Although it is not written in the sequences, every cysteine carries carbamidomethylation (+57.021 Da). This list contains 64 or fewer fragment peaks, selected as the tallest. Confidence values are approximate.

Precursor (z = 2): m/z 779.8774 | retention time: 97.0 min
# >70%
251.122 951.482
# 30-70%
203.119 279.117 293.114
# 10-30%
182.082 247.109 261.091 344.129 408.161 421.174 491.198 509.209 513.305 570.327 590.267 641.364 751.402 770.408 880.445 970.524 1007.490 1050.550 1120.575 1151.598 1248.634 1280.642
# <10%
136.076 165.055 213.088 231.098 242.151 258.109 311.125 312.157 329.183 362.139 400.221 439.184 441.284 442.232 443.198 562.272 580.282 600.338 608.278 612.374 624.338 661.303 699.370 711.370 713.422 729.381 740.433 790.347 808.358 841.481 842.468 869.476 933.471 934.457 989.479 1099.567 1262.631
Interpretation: FMETVAEKALQEY
ID confidence: 0.99
Next best: none close
Formula: C70H107N15O23S
Theoretical neutral mass: 1557.7385 Da
Mass error: +1.1 ppm
Share of listed intensity explained: 75%
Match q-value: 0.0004
Measured neutral mass: 1557.740 Da
Order not shown by the fragments: F1-M2, K8-A9
Interpreted peaks: 136.076 [imm Y], 182.082 [y_1+], 213.088 [ET-H2O internal], 231.098 [ET internal], 242.151 [LQ internal], 251.122 [a_2+], 258.109 [QE internal], 261.091 [ME internal], 279.117 [b_2+], 293.114 [y_2-H2O+], 311.125 [y_2+], 329.183 [AEK internal], 344.129 [MET-H2O internal], 362.139 [MET internal], 400.221 [AEKA internal], 408.161 [b_3+], 421.174 [y_3-H2O+], 439.184 [y_3+], 441.284 [KALQ internal], 442.232 [ALQE internal], 491.198 [b_4-H2O+], 509.209 [b_4+], 580.282 [a_5+], 590.267 [b_5-H2O+], 608.278 [b_5+], 661.303 [b_6-H2O+], 751.402 [y_6+], 790.347 [b_7-H2O+], 808.358 [b_7+], 880.445 [y_7+], 933.471 [y_8-H2O+], 934.457 [y_8-NH3+], 951.482 [y_8+], 989.479 [b_9-H2O+], 1007.490 [b_9+], 1050.550 [y_9+], 1120.575 [b_10+], 1151.598 [y_10+], 1248.634 [b_11+], 1262.631 [y_11-H2O+], 1280.642 [y_11+]

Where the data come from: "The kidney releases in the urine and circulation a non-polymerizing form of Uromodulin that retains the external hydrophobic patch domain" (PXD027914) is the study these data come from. The sample was sourced from Homo sapiens. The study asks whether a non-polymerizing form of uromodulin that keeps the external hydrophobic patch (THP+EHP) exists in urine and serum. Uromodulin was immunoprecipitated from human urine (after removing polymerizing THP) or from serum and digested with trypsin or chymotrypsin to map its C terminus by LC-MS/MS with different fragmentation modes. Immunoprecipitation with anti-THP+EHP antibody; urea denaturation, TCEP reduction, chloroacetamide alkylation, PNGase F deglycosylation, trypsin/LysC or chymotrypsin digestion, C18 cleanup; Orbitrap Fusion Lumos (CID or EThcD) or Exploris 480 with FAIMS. Digestion enzyme: chymotrypsin. The peptide ions were fragmented by HCD.